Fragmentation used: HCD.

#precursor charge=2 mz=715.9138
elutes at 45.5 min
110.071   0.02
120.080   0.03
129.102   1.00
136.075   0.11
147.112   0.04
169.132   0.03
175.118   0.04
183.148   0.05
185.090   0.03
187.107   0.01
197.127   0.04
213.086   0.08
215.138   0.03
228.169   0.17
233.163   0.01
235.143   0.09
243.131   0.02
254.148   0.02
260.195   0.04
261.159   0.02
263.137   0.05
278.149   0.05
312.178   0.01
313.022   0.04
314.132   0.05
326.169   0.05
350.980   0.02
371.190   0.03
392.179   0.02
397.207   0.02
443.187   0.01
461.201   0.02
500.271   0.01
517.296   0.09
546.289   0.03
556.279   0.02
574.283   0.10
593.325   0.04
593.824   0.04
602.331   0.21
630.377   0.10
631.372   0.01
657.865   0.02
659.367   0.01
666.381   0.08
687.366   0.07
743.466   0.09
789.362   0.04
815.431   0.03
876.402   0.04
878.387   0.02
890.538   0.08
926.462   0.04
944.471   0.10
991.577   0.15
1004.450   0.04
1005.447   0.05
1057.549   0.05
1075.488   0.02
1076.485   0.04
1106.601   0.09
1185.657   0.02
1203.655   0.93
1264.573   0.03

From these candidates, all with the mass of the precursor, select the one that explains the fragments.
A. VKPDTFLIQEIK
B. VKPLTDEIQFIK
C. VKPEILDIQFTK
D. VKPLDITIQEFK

Choose A, VKPDTFLIQEIK. Match counts for b and y ions: 12 for A, 7 for B, 6 for C and 6 for D.

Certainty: secure
Peak labels: 129.10: y1-H2O, 1203.66: y10, 602.33: y10++, 228.17: b2, 991.58: y8, 630.38: y5, 574.28: int PDTFL, 1106.60: y9, 517.30: y4, 743.47: y6, 666.38: y11++, 213.09: int PD, 890.54: y7, 687.37: int PDTFLI, 314.13: int PDT, 260.20: y2, 593.82: y10-NH3++, 593.33: y10-H2O++, 147.11: y1, 185.09: int PD-CO, 371.19: int IQE, 120.08: immonium F, 215.14: int EI-CO, 461.20: int PDTF, 657.87: y11-NH3++, 243.13: int EI, 261.16: int FL, 500.27: y4-NH3, 233.16: int FL-CO